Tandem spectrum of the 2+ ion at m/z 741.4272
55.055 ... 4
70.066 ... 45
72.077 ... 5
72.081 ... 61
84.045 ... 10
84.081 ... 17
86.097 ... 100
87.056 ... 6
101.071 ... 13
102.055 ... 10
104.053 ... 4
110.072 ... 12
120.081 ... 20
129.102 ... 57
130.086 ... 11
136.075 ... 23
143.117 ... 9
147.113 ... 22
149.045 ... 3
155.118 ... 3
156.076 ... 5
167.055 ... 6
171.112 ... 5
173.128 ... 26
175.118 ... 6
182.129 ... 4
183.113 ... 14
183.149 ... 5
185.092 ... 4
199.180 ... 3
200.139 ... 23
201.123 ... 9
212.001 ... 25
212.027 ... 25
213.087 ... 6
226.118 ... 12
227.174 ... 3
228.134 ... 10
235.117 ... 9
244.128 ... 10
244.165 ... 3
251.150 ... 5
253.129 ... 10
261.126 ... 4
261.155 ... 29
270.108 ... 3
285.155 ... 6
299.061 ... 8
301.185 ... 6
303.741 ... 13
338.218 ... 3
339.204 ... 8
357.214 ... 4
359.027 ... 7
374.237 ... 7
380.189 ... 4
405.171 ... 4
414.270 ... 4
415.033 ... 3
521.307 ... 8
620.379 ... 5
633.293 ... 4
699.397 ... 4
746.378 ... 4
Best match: QVGVEHLVVFLNK 99%
Modified residues: none
Calculated mass: 1480.8402 Da
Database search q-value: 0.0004
Protein match: Elongation factor Tu (tuf, A0A3F3H228)
Fragment matches: y1 147.113 | y2 261.155 | y3 374.237 | y4 521.307 | y5 620.379 | b2 228.134 | b3 285.155 | y1-H2O 129.102 | y1-NH3 130.086 | y2-NH3 244.128 | y3-NH3 357.214 | b6-NH3 633.293 | b7-NH3 746.378 | a1 101.071 | a2 200.139 | internal-HL 251.150 | immonium V 72.081 | immonium E-H2O 84.045 | immonium K-NH3 84.081 | immonium L/I 86.097 | immonium N 87.056 | immonium E 102.055 | immonium H 110.072 | immonium F 120.081

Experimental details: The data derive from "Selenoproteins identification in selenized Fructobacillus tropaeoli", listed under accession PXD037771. Biological source: Fructobacillus tropaeoli. Sample details: strain: CRL 2034; material: cell-free extract; medium: MRSf; time: 24 h growth; extract: size-exclusion chromatography selenium peak fraction, trypsin digest. Digested with trypsin. Spectra from Q Exactive HF, fragmentation method HCD.